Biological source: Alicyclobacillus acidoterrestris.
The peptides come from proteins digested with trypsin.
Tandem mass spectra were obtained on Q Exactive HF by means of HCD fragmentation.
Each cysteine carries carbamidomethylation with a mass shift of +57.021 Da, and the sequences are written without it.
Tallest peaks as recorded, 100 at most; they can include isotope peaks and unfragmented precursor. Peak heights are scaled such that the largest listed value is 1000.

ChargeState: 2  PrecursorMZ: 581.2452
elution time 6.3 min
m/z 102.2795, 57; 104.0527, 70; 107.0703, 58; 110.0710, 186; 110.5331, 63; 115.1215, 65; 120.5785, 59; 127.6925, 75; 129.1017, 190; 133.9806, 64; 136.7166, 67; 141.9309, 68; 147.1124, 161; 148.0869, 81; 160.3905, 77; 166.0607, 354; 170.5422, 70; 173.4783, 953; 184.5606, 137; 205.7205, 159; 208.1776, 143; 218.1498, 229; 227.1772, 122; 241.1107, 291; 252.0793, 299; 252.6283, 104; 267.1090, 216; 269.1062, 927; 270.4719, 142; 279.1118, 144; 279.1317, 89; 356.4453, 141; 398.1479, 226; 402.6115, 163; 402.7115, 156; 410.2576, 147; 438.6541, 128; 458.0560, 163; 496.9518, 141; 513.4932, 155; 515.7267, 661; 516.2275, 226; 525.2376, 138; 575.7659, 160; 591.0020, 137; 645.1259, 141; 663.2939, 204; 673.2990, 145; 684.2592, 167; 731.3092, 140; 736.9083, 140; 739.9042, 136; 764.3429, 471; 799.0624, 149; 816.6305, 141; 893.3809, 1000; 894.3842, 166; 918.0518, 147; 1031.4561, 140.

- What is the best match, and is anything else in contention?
  1) MHETSNDEAK | 99%

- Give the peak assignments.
  104.0527 = immonium M, 110.0710 = immonium H, 129.1017 = y1-H2O, 147.1124 = y1, 218.1498 = y2, 241.1107 = a2, 269.1062 = b2, 398.1479 = b3, 515.7267 = y9²⁺, 516.2275 = y9²⁺ 13C, 663.2939 = y6, 764.3429 = y7, 893.3809 = y8, 894.3842 = y8 13C

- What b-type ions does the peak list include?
  b2 and b3.